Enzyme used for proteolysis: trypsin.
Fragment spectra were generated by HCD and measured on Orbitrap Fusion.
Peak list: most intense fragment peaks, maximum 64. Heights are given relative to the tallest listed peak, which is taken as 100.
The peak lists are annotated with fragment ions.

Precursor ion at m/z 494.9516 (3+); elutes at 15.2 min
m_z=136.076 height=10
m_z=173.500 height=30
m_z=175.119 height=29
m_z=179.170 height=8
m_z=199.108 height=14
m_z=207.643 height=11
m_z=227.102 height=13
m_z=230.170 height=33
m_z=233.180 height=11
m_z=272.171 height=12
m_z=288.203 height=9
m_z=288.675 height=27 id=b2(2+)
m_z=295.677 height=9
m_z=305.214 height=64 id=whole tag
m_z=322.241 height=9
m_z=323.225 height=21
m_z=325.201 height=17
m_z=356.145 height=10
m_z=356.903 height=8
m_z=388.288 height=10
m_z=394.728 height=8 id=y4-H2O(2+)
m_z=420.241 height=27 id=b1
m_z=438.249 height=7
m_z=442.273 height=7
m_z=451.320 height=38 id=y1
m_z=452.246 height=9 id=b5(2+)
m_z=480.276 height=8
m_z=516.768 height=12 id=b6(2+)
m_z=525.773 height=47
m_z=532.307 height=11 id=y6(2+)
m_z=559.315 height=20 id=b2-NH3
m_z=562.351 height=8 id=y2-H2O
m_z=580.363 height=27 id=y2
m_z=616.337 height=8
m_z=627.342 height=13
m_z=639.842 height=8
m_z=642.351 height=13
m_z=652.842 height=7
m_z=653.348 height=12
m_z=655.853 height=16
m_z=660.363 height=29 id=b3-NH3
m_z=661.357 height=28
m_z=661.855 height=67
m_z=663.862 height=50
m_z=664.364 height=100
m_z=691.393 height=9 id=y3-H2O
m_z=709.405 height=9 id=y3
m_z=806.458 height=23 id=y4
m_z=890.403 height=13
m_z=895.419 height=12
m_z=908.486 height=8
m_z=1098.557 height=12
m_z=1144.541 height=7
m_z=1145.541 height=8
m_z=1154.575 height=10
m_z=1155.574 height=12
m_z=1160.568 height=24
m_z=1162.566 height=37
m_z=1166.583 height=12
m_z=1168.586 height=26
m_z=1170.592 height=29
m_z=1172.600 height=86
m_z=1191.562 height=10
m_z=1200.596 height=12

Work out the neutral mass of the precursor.
1481.833 Da, where the mass equals 3 times (m/z − 1.00728).

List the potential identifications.
[TMTpro]-DRTPEEK[TMTpro] (99%)

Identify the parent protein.
Microtubule-associated protein 1A (Map1a, P34926), residues 1458 to 1464; the same sequence is also encoded elsewhere (other genes: 2).

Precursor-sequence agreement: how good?
theoretical_mz=494.9518; error=-0.4 ppm.

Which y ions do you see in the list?
y1, y2, y3, y4 and y6.

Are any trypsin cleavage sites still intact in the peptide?
Yes, 1: after R2.